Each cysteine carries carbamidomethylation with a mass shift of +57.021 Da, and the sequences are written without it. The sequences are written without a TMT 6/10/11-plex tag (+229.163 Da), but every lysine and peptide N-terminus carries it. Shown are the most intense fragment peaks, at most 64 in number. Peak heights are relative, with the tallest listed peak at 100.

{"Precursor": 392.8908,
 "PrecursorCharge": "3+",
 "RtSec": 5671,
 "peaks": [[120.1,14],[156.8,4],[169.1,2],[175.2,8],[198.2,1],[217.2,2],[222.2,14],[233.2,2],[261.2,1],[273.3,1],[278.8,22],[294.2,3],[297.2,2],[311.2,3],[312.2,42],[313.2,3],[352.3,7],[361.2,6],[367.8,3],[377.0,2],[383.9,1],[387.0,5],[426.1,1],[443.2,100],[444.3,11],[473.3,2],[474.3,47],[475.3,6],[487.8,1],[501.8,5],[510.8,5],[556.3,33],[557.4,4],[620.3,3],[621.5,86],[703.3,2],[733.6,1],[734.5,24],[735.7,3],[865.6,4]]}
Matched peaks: 175.2 -> y1+; 312.2 -> y2+; 156.8 -> y2++; 443.2 -> y3+; 222.2 -> y3++; 556.3 -> y4+; 278.8 -> y4++; 352.3 -> y5++; 361.2 -> b1+; 474.3 -> b2+; 621.5 -> b3+; 311.2 -> b3++; 734.5 -> b4+; 367.8 -> b4++; 865.6 -> b5+; 501.8 -> b6++; 294.2 -> y2-H2O+; 387.0 -> precursor-H2O+++; 120.1 -> F immonium; 444.3 -> y3+ iso1; 475.3 -> b2+ iso1; 557.4 -> y4+ iso1; 735.7 -> b4+ iso1
Best match: MLFLMHR
Assignment confidence: confident
Chemical formula: C51[13C]4H90N13[15N]O10S2
Calculated mass: 1175.6510 Da
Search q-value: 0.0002
Organism: Paratrimastix pyriformis

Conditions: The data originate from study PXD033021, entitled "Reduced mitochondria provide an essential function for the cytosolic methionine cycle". Sample species: Paratrimastix pyriformis. Sample details: material: cells; tmt channels: differential centrifugation subcellular fractions (LOPIT). Enzyme: trypsin. Which instrument and fragmentation? Orbitrap Fusion and CID. Fragment tolerance: 0.5 m/z.